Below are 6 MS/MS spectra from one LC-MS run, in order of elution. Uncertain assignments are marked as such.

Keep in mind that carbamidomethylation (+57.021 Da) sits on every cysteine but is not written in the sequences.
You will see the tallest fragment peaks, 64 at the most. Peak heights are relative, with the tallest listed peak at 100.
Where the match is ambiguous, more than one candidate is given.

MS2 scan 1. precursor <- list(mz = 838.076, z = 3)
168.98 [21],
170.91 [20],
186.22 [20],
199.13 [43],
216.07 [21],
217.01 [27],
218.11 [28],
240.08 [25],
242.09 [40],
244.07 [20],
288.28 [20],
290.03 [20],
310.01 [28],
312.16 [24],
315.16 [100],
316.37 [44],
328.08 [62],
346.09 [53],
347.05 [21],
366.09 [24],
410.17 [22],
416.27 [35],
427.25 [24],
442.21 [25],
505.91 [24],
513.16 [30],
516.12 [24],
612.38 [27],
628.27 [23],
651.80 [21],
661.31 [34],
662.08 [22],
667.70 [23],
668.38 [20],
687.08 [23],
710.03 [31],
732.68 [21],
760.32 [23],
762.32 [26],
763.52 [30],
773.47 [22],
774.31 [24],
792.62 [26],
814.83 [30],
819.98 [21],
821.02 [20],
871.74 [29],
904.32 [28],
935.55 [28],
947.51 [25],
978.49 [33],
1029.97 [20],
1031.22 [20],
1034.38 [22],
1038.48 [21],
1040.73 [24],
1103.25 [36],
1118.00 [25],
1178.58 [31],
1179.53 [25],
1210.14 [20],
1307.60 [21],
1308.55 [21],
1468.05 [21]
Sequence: ESEVLKTSDSKEGGEGFTVDTPAK isolated at M+1 0.90
PTMs: none
Molecular formula: C106H171N27O43
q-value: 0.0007
Protein: Biorientation of chromosomes in cell division protein 1-like 1 (BOD1L1, Q8NFC6)
Matched peaks: 199.13 b2-H2O, 217.01 b2, 218.11 y2, 315.16 y3, 328.08 b3-H2O, 346.09 b3, 416.27 y4, 427.25 b4-H2O, 612.38 y6-H2O, 628.27 b18 3+, 661.31 b19 3+, 667.70 b12 2+, 668.38 b6-H2O, 762.32 y15 2+, 935.55 y9, 1034.38 y20 2+, 1178.58 y12, 1179.53 y12 13C, 1307.60 y13, 1308.55 y13 13C

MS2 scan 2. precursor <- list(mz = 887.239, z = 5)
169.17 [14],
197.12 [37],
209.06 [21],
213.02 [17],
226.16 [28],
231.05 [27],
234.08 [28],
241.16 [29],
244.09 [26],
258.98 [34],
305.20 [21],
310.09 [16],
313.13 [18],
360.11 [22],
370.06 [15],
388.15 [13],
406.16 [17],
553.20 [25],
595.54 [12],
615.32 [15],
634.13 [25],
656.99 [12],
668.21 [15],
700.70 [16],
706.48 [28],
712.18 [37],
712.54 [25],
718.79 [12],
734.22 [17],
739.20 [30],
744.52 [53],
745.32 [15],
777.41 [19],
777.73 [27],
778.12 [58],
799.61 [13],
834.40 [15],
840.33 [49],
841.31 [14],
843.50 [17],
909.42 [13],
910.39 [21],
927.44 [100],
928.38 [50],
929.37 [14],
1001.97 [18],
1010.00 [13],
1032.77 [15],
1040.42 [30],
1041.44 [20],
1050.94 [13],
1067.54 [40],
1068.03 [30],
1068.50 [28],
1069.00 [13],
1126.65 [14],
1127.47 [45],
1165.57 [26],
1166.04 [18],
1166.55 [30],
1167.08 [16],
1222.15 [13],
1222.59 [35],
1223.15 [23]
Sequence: NKGNVQNIHKEDKPLSLSMPVITEEEENESLSGTEFTASK isolated at M+2 0.85
PTMs: none
Molecular formula: C188H305N51O70S
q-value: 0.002
Protein: snRNA-activating protein complex subunit 1 (SNAPC1, Q16533)
Matched peaks: 234.08 y2, 305.20 y3, 388.15 y4-H2O, 406.16 y4, 553.20 y5, 840.33 y8, 841.31 y8 13C, 910.39 y9-NH3, 927.44 y9, 928.38 y9 13C, 1001.97 b18 2+, 1040.42 y10, 1041.44 y10 13C, 1050.94 y19 2+ or y29-H2O 3+, 1067.54 b19 2+, 1127.47 y11, 1165.57 b21 2+, 1222.59 b22 2+

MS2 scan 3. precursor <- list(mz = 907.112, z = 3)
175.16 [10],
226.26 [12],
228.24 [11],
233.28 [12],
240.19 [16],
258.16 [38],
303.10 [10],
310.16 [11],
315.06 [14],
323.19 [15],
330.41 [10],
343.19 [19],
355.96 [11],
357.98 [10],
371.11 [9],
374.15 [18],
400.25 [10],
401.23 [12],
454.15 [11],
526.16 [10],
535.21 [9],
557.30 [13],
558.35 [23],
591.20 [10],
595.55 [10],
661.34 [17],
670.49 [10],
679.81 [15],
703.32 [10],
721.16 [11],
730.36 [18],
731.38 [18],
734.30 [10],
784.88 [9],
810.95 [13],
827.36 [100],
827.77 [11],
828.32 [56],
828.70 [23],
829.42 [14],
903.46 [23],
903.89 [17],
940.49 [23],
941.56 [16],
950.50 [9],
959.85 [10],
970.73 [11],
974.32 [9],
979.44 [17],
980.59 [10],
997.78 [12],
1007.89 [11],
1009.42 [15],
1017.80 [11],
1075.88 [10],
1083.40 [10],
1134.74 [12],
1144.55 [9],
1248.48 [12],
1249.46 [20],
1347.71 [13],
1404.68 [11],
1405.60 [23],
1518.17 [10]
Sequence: SGLLGQMNNPSTNGVN[Deamidated]GHLPGDALAAGR 0.55 / SGLLGQMNNPSTN[Deamidated]GVNGHLPGDALAAGR 0.40
Protein: Mediator of RNA polymerase II transcription subunit 4 (MED4, Q9NPJ6)
Matched peaks, assuming the first: 175.16 y1, 258.16 b3, 303.10 y3, 343.19 a4, 371.11 b4, 374.15 y4, 400.25 a5, 558.35 y6, 703.32 y15 2+, 730.36 y8, 810.95 y17 2+, 827.36 y9, 940.49 y10, 941.56 y10 13C, 959.85 y20 2+, 1249.46 y13, 1405.60 y15

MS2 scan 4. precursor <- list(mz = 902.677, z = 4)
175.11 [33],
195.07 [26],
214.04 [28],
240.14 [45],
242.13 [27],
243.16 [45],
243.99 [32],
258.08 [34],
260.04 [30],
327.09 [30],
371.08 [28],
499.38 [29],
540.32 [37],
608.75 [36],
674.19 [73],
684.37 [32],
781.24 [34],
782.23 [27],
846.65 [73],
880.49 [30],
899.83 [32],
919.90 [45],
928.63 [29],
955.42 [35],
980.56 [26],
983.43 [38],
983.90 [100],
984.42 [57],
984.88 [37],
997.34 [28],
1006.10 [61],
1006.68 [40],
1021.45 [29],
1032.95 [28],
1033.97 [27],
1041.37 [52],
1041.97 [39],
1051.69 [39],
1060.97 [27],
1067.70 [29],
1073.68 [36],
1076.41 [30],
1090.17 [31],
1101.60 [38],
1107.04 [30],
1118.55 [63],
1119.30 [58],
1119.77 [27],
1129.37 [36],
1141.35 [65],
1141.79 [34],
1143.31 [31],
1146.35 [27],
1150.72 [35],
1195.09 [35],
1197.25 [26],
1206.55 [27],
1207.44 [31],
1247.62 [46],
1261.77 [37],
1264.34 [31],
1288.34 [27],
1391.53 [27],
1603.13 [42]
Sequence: IKGSSPGIQDTLEAEDGAFETDEAPEDRILSCR isolated at M+1 0.75 / IKGSSPGIQ[Deamidated]DTLEAEDGAFETDEAPEDRILSCR 0.05
Matched peaks, assuming the first: 371.08 b8 2+, 919.90 y7, 955.42 y16 2+, 983.90 y17 2+ or b10, 1041.37 y18 2+, 1067.70 b11-NH3, 1141.35 y20 2+

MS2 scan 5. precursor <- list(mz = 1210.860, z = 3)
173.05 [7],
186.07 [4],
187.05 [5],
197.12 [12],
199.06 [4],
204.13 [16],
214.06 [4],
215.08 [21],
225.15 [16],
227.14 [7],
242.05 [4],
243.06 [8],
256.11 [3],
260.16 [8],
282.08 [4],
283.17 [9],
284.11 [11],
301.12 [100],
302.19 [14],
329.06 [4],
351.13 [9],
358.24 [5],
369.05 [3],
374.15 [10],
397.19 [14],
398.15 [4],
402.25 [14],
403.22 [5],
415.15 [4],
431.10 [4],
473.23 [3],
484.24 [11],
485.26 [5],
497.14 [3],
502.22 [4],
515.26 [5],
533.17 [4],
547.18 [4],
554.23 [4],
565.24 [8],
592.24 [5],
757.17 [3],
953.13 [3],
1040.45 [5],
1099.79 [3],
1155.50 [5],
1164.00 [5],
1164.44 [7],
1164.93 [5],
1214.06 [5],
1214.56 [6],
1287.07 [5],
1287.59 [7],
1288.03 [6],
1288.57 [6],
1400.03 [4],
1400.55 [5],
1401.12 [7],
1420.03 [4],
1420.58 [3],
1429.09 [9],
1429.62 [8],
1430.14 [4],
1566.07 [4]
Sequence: Q[Deamidated]LGDSSGEGPEFVEEEEEVALRSDSEGSDYTPGK 0.70
Matched peaks: 186.07 y2-H2O, 187.05 y2-NH3, 204.13 y2, 215.08 a2, 225.15 b2-H2O, 243.06 b2, 282.08 b3-H2O, 284.11 y3-NH3, 301.12 y3, 397.19 b4-H2O, 402.25 y4, 403.22 y4 13C, 415.15 b4, 484.24 b5-H2O, 502.22 b5, 547.18 y5-H2O, 565.24 y5, 757.17 b8-H2O, 1040.45 y10, 1164.00 y21 2+, 1400.03 y25 2+, 1429.09 y26 2+

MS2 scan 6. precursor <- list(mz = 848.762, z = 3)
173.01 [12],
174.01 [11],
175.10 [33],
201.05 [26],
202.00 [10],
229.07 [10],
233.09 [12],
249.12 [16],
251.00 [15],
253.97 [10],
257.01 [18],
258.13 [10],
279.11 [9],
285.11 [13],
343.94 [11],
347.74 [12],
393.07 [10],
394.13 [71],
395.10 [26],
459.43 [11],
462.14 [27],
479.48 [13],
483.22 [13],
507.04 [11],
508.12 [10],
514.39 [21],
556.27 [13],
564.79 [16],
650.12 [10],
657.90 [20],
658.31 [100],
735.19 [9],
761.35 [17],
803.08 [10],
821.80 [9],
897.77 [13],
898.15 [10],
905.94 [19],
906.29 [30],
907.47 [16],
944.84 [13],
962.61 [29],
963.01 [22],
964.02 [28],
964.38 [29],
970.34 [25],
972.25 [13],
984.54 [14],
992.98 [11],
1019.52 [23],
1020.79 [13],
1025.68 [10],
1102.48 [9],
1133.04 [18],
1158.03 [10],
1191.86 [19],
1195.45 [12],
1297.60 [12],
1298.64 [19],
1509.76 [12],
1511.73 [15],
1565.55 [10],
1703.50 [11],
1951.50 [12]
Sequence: YDDILINGLPDWRQPVFYYR isolated at M+1 0.98
PTMs: none
Molecular formula: C121H171N29O32
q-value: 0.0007
Protein: DnaJ homolog subfamily C member 1 (DNAJC1, Q96KC8)
Matched peaks: 175.10 y1, 251.00 a2 or y3 2+, 279.11 b2, 394.13 b3, 395.10 b3 13C, 483.22 y3-H2O, 507.04 b4, 564.79 y8 2+, 658.31 y9 2+, 906.29 y14 2+, 962.61 y15 2+, 972.25 y7, 1019.52 y16 2+, 1133.04 y18 2+, 1297.60 y9-NH3, 1509.76 y11-NH3

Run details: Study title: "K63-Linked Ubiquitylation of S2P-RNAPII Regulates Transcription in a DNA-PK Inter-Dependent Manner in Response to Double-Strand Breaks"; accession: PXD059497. The biological source of the sample is Homo sapiens. Sample details: strain: U2OS; material: cell lysate immunoprecipitate; treatment: untreated control; antibody: control IgG; extract: immunoprecipitation, on-bead digestion. The sample was digested using trypsin. Instrument = Orbitrap Fusion Lumos; fragmentation = HCD. MS2 resolution: low (0.5 m/z tolerance).